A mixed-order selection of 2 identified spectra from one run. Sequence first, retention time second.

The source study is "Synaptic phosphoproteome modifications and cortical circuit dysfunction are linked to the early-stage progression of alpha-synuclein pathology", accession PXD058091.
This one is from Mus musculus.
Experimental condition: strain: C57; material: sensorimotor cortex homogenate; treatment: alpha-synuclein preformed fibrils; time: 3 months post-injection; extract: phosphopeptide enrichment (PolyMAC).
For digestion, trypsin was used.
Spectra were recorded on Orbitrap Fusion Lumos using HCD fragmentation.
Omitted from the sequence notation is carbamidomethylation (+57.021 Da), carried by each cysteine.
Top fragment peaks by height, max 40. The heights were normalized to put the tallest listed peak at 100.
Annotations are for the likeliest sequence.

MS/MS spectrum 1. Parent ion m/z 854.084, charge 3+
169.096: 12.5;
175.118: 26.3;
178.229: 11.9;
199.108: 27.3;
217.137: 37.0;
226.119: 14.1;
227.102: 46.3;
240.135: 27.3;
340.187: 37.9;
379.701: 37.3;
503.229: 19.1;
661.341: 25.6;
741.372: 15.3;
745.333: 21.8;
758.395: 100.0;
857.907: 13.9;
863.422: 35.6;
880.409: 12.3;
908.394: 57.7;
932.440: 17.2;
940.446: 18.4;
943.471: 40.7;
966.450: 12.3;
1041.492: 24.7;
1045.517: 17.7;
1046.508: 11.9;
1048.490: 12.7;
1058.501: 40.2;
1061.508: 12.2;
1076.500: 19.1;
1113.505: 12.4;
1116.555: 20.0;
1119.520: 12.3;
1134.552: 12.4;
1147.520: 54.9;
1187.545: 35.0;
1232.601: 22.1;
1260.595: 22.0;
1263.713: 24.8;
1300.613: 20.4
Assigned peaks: 758.395 is y6; 908.394 is b8; 1147.520 is b11; 943.471 is y8; 1058.501 is y9; 379.701 is y6++; 1187.545 is y10; 240.135 is internal PAA; 175.118 is y1; 661.341 is y5; 1260.595 is b12; 745.333 is b7; 1300.613 is y11; 503.229 is b9++; 741.372 is y6-NH3; 226.119 is internal QP; 169.096 is internal PA; 1119.520 is a11
Best match: DRPSSAMYPAAILEN[+0.9840]GQPPNFQR
Estimated probability: 99%
Elution time: 73.7 minutes

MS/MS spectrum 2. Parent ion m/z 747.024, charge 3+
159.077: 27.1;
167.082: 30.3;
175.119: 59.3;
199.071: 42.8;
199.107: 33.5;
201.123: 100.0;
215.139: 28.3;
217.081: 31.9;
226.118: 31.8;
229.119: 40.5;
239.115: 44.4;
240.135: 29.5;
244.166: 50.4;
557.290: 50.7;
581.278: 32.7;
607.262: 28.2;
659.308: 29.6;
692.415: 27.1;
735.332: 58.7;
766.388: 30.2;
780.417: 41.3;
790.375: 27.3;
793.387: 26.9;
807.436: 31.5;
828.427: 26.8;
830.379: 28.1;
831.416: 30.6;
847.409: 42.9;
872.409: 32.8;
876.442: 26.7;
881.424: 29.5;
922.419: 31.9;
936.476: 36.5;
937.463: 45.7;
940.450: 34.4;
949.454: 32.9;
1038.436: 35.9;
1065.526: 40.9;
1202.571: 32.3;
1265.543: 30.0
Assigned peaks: 201.123 is a2; 1065.526 is y8; 229.119 is b2; 936.476 is y7; 940.450 is y16-H2O++; 949.454 is y16++; 872.409 is y15-NH3++; 1202.571 is y9; 807.436 is b8; 659.308 is y10++; 240.135 is b4++; 830.379 is y14++; 692.415 is y5
Best match: DLIHTGVAN[+0.9840]DHEEDFELRK
Estimated probability: 95%
Elution time: 49.9 minutes